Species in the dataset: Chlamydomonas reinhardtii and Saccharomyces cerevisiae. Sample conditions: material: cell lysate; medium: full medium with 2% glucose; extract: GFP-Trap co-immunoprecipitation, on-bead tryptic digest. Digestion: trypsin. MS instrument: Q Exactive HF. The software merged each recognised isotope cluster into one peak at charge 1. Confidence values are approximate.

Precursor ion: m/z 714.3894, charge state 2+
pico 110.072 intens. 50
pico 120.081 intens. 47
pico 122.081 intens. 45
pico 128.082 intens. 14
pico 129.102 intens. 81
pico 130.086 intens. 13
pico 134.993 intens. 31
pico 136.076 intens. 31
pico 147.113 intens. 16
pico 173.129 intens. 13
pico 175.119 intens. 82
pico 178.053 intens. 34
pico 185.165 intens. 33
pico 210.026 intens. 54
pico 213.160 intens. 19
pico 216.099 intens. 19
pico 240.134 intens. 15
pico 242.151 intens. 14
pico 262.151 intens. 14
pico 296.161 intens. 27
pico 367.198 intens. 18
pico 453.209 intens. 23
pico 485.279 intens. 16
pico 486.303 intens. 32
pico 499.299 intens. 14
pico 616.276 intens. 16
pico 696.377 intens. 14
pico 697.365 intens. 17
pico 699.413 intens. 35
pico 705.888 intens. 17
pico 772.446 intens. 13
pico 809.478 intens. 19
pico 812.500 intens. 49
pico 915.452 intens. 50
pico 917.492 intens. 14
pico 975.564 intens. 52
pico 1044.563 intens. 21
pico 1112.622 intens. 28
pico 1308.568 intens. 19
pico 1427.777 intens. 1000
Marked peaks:
y(1): 175.119
y(4): 499.299
y(6): 699.413
y(7): 812.500
y(8): 975.564
y(9): 1112.622
b(4): 453.209
b(5): 616.276
immonium H: 110.072
immonium Y: 136.076
Top candidate: SEVHYISIPLNR
Est. probability: 0.90
PTMs: none
Monoisotopic mass: 1426.7569 Da
Precursor mass error: +5.2 ppm
Intensity explained: 18%
Cleavages seen: 6 of 11